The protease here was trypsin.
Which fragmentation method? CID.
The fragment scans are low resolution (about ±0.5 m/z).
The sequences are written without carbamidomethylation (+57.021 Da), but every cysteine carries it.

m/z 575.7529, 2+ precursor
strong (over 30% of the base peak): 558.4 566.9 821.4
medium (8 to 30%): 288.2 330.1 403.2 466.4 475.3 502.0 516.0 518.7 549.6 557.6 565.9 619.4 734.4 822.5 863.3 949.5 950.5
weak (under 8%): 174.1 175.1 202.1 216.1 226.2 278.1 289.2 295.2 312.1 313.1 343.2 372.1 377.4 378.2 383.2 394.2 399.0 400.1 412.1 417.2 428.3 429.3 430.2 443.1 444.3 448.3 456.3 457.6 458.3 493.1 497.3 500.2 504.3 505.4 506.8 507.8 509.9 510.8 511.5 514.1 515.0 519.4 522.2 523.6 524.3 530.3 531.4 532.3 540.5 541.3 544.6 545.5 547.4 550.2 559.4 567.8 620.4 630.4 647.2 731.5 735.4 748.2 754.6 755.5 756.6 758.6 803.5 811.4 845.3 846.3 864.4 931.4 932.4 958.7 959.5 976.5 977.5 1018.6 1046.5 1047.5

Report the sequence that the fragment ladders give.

Converting the precursor at m/z 575.7529 (2+) to neutral mass gives 1149.491 Da.

y ladder, read from the C-terminal end, beginning with water plus a proton (19.018):
y1 175.1: +156.1 = R
y2 288.2: +113.1 = L/I
y3 403.2: +115.0 = D
y4 504.3: +101.1 = T
y5 619.4: +115.1 = D
y6 734.4: +115.0 = D
y7 821.4: +87.0 = S
y8 949.5: +128.1 = K/Q
Step from the last y ion to MH+: 201.0 = a gap that may be N + S (this step gives no order)

b series read N-terminus first; origin at a proton (1.007):
b2 202.1: +201.1 = a gap that may be N + S (this step gives no order)
b3 330.1: +128.0 = K/Q
b4 417.2: +87.1 = S
b5 532.3: +115.1 = D
b6 647.2: +114.9 = D
b7 748.2: +101.0 = T
b8 863.3: +115.1 = D
b9 976.5: +113.2 = L/I
MH+ - H2O - last b ion: 156.0 = R

These steps get as far as [201.1 Da](K/Q)SDDTDLR, leaving the gaps open. Mass does not tell L from I, so L stands for either.

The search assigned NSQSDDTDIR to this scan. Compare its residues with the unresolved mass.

The gap of 201.1 is NS, calculated 201.075.
The whole peptide comes to 1149.490 Da, against 1149.491 measured.

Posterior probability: 0.99
Annotation:
ion	m/z
parent-H2O^2	566.9
y(7)	821.4
y(2)	288.2
y(8)	949.5
y(6)	734.4
y(8)^2	475.3
y(8)-H2O^2	466.4
b(8)	863.3
y(7) 13C	822.5
y(9)^2	518.7
y(5)	619.4
b(3)	330.1
y(3)	403.2
y(8) 13C	950.5
y(4)	504.3
b(8)-H2O	845.3
b(4)	417.2
b(9)	976.5
b(4)-NH3	400.1
y(8)-NH3	932.4
b(5)	532.3
b(3)-NH3	313.1
b(8) 13C	864.4
b(2)	202.1
y(6) 13C	735.4
b(6)	647.2
b(3)-H2O	312.1
b(7)	748.2
y(1)	175.1
y(5) 13C	620.4
y(4) 13C	505.4
y(8)-H2O	931.4
b(9) 13C	977.5